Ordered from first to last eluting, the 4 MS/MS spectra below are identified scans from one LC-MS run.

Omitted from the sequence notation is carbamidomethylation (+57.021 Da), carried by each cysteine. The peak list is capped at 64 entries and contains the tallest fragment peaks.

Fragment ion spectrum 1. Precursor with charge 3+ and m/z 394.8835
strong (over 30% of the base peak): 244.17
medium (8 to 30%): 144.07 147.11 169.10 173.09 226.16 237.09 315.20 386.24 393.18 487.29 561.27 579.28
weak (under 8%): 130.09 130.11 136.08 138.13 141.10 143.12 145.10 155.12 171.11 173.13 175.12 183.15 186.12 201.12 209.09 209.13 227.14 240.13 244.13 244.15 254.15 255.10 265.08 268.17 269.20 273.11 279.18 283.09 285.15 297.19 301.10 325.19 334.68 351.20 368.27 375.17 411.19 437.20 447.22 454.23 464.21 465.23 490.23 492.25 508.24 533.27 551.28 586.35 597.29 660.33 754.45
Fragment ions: 147.11: y1 +K, 244.17: y2 +P, 315.20: y3 +A, 386.24: y4 +A, 487.29: y5 +T, 244.15: y5^2, 586.35: y6 +V, 754.45: y8 +PA, 301.10: b2 +[+42.0106]-EE, 597.29: b5 +KPA, 130.09: y1-NH3, 226.16: y2-H2O, 227.14: y2-NH3, 297.19: y3-H2O, 283.09: b2-H2O, 411.19: b3-H2O, 508.24: b4-H2O, 579.28: b5-H2O, 144.07: a1, 273.11: a2, 141.10: internal PA-CO, 143.12: internal AV-CO, 145.10: internal TA-CO, 169.10: internal PA, 171.11: internal AV, 173.09: internal TA, 173.13: internal VT-CO, 201.12: internal VT, 240.13: internal AAP, 244.13: internal TAA, 268.17: internal PAV
Leading candidate: [+42.0106]-EEKPAVTAAPK
Match probability: 0.99
Other contenders: none found
Modifications: acetylation on the N-terminus; Monoisotopic mass: 1181.6292 Da; Bonds covered: 8 of 10; Source protein: Alpha-crystallin B chain (CRYAB, P02511)

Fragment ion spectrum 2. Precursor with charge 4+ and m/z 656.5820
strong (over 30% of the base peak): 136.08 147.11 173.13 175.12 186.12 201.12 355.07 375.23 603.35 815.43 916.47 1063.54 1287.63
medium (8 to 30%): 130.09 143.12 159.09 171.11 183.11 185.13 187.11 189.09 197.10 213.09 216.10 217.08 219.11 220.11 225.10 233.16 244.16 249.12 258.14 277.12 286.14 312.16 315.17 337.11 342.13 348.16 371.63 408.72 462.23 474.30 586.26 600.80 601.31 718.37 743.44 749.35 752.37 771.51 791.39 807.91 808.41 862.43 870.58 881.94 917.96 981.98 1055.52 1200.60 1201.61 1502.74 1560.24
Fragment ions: 175.12: y1 +R, 375.23: y3 +TV, 474.30: y4 +V, 603.35: y5 +E, 718.37: y6 +D, 815.43: y7 +P, 916.47: y8 +T, 1063.54: y9 +F, 1200.60: y10 +H, 600.80: y10^2, 1287.63: y11 +S, 807.91: y14^2 +LDV, 201.12: b2 +LS, 258.14: b5^2 +EGK, 791.39: b7 +FQ[+0.9840], 862.43: b8 +A, 183.11: b2-H2O, 312.16: b3-H2O, 173.13: a2, 186.12: internal GK, 187.11: internal VS, 189.09: internal SE-CO, 197.10: internal SH-CO, 213.09: internal PD, 217.08: internal SE, 219.11: internal AF, 225.10: internal SH, 249.12: internal FT, 277.12: internal FQ[+0.9840], 315.17: internal EGK, 342.13: internal PDE, 348.16: internal FQ[+0.9840]A, 462.23: internal EGKF, 808.41: y14^2 13C, 1201.61: y10 13C
Leading candidate: LSEGKFQ[+0.9840]AFLDVSHFTPDEVTVR
Match probability: 0.99
Other contenders: none found
Modifications: deamidation on Q7; Monoisotopic mass: 2622.2966 Da; Bonds covered: 15 of 22; Source protein: Heat shock protein beta-2 (HSPB2, Q16082)

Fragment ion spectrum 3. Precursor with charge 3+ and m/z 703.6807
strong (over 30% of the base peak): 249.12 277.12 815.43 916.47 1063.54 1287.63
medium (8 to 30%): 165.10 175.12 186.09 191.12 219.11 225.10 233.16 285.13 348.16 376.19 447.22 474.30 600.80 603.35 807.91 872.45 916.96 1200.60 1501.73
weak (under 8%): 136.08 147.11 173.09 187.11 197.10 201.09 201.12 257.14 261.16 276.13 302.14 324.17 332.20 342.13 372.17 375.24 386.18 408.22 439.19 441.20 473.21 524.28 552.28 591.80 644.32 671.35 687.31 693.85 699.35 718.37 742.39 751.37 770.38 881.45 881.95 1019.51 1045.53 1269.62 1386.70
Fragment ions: 175.12: y1 +R, 375.24: y3 +TV, 474.30: y4 +V, 603.35: y5 +E, 718.37: y6 +D, 815.43: y7 +P, 408.22: y7^2, 916.47: y8 +T, 1063.54: y9 +F, 1200.60: y10 +H, 600.80: y10^2, 1287.63: y11 +S, 644.32: y11^2, 1386.70: y12 +V, 693.85: y12^2, 1501.73: y13 +D, 751.37: y13^2, 807.91: y14^2 +L, 881.45: y15^2 +F, 916.96: y16^2 +A, 277.12: b2 +FQ[+0.9840], 348.16: b3 +A, 1045.53: y9-H2O, 591.80: y10-H2O^2, 1269.62: y11-H2O, 872.45: y15-H2O^2, 249.12: a2, 173.09: internal Q[+0.9840]A-CO, 187.11: internal VS, 191.12: internal AF-CO, 197.10: internal SH-CO, 201.09: internal Q[+0.9840]A, 201.12: internal VT, 219.11: internal AF, 225.10: internal SH, 233.16: internal FL-CO, 257.14: internal HF-CO, 261.16: internal FL, 285.13: internal HF, 302.14: internal DVS, 324.17: internal VSH, 332.20: internal AFL, 342.13: internal PDE, 372.17: internal SHF, 376.19: internal FLD, 386.18: internal HFT, 439.19: internal DVSH, 441.20: internal PDEV, 447.22: internal AFLD, 473.21: internal SHFT, 881.95: y15^2 13C
Leading candidate: FQ[+0.9840]AFLDVSHFTPDEVTVR
Match probability: 0.99
Other contenders: none found
Modifications: deamidation on Q2; Monoisotopic mass: 2108.0215 Da; Bonds covered: 15 of 17; Source protein: Heat shock protein beta-2 (HSPB2, Q16082)

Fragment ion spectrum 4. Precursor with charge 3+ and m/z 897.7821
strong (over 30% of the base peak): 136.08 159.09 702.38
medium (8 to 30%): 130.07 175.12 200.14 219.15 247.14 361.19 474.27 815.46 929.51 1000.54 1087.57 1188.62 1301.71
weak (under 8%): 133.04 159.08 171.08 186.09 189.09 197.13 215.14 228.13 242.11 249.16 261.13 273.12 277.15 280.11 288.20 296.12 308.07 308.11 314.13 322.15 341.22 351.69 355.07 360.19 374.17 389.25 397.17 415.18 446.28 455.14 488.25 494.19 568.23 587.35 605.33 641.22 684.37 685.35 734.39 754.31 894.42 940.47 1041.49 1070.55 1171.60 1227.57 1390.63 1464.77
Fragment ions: 175.12: y1 +R, 288.20: y2 +L, 389.25: y3 +T, 605.33: y5 +SE, 702.38: y6 +P, 351.69: y6^2, 815.46: y7 +I, 929.51: y8 +N, 1000.54: y9 +A, 1087.57: y10 +S, 1188.62: y11 +T, 1301.71: y12 +L, 1464.77: y13 +Y, 247.14: b2 +FV, 361.19: b3 +N, 474.27: b4 +I, 587.35: b5 +L, 734.39: b6 +M[+15.9949], 894.42: b7 +C, 1041.49: b8 +F, 1227.57: b9 +W, 1390.63: b10 +Y, 684.37: y6-H2O, 685.35: y6-NH3, 1070.55: y10-NH3, 1171.60: y11-NH3, 219.15: a2, 446.28: a4, 159.08: internal SA, 171.08: internal TS-H2O, 186.09: internal AN, 189.09: internal TS, 197.13: internal LT-H2O, 200.14: internal NI-CO, 215.14: internal LT, 228.13: internal NI, 249.16: internal YL-CO, 261.13: internal LM[+15.9949], 273.12: internal SAN, 277.15: internal YL, 280.11: internal CF-CO, 296.12: internal PSE-H2O, 308.07: internal M[+15.9949]C, 308.11: internal CF, 314.13: internal PSE, 341.22: internal NIL, 374.17: internal TSAN, 415.18: internal PSET, 455.14: internal M[+15.9949]CF, 488.25: internal NILM[+15.9949], 494.19: internal CFW, 568.23: internal LM[+15.9949]CF, 641.22: internal M[+15.9949]CFW, 133.04: C(cam) immonium, 136.08: Y immonium, 159.09: W immonium
Leading candidate: FVNILM[+15.9949]CFWYLTSANIPSETLR
Match probability: 0.99
Other contenders: none found
Modifications: oxidation on M6; Monoisotopic mass: 2690.3237 Da; Bonds covered: 19 of 21; Source protein: m-AAA protease-interacting protein 1, mitochondrial (MAIP1, Q8WWC4)

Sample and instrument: In terms of species, the sample is from Homo sapiens. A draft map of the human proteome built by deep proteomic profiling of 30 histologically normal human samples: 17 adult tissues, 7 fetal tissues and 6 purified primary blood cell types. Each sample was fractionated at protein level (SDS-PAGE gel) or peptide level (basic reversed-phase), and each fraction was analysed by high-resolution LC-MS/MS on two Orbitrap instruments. Sample conditions: clinical group: histologically normal; time: fetal; material: heart; extract: SDS-PAGE gel protein fractionation; method: gel fractionation, LTQ Orbitrap Velos; fraction: 21. Protein digestion was performed with trypsin. The fragmentation method was HCD.